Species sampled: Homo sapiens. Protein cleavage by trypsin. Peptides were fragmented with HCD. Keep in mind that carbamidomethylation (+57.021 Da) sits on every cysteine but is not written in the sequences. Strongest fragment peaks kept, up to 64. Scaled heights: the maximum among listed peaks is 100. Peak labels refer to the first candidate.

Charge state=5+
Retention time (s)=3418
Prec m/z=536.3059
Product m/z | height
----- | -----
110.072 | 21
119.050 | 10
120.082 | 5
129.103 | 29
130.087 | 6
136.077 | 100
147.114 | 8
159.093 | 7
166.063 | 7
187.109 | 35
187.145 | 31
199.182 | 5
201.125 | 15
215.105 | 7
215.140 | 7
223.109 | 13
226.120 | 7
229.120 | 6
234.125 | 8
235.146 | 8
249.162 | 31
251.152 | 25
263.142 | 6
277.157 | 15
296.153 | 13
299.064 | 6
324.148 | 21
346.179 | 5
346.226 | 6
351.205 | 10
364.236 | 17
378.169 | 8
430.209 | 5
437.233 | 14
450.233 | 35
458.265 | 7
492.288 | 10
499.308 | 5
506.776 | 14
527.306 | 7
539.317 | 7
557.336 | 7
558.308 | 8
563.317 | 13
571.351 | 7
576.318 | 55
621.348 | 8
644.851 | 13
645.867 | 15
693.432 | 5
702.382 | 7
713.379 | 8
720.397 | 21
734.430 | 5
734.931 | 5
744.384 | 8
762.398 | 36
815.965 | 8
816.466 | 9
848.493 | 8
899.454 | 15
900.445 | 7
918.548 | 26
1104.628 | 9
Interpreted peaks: y1 147.114 | y3 351.205 | y5 576.318 | y6 762.398 | y7 899.454 | y7^2+ 450.233 | y8^2+ 506.776 | y9^2+ 563.317 | y10^2+ 644.851 | b2 215.140 | b4 458.265 | b5 571.351 | b11^2+ 645.867 | y1-H2O 129.103 | y1-NH3 130.087 | y2-NH3 277.157 | a2 187.145 | internal DV-CO 187.109 | internal LS 201.125 | internal DV 215.105 | internal PQ 226.120 | internal DL 229.120 | internal VY-CO 235.146 | internal IH 251.152 | internal VY 263.142 | internal HW-CO 296.153 | internal HW 324.148 | internal LIH 364.236 | internal DVY 378.169 | internal PQGF 430.209 | internal IHW 437.233 | internal KLSY 492.288 | imm H 110.072 | imm F 120.082 | imm Y 136.077 | imm W 159.093
Proposed sequence: TLKDLKLSYLDVYLIHWPQGFK
Estimated probability: 99%
Also possible: nothing close
Monoisotopic mass: 2676.4679 Da
Matched intensity: 71%
Neutral mass: 2676.493 Da
Order taken from the database: T1-L2, K3-D4, K6-D11, P18-Q19, G20-F21